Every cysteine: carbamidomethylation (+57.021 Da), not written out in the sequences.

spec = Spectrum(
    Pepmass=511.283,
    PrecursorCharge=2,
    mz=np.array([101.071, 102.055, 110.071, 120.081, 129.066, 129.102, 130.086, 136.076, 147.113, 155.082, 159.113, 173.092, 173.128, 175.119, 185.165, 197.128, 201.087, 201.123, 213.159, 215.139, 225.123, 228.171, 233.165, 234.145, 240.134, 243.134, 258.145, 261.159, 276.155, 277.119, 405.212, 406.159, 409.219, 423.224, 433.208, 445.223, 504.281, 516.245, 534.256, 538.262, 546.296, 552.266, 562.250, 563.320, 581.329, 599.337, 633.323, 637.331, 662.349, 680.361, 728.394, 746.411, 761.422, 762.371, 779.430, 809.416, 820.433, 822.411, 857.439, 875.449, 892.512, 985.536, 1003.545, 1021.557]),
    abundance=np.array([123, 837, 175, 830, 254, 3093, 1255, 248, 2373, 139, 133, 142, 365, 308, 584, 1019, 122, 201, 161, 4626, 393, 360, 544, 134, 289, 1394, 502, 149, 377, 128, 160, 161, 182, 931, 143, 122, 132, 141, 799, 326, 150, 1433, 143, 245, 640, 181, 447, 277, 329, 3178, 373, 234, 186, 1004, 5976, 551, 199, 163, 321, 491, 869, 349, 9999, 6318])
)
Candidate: EIVKEFEK (almost certain)
Modified residues: none
Formula: C47H76N10O15
Intensity explained: 68%
Bond coverage: 7 of 7
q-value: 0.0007
Stretches of unproven order: none
Ion assignments: 102.055: a1+, 120.081: immonium F, 129.102: y1-H2O+, 130.086: y1-NH3+, 147.113: y1+, 185.165: internal IV-CO, 213.159: internal IV, 215.139: a2+, 225.123: b2-H2O+, 228.171: internal VK, 243.134: b2+, 258.145: y2-H2O+, 276.155: y2+, 277.119: internal EF, 405.212: y3-H2O+, 406.159: internal EFE, 423.224: y3+, 504.281: internal VKEF, 534.256: y4-H2O+, 552.266: y4+, 581.329: b5-H2O+, 599.337: b5+, 662.349: y5-H2O+, 680.361: y5+, 728.394: b6-H2O+, 746.411: b6+, 761.422: y6-H2O+, 779.430: y6+, 857.439: b7-H2O+, 875.449: b7+, 892.512: y7+, 1021.557: parent+

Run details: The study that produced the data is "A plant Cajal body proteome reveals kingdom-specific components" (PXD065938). The specimen is from Nicotiana benthamiana. The sample: material: leaf nuclear fractions and isolated Cajal bodies; extract: fluorescence-activated sorted nuclei and particles, crosslink reversed; method: label-free, Orbitrap Exploris 480, top20 HCD; pooled peak list. The protein sample was treated with trypsin for digestion. Fragment peaks have been charge-reduced to 1+ wherever their charge could be determined.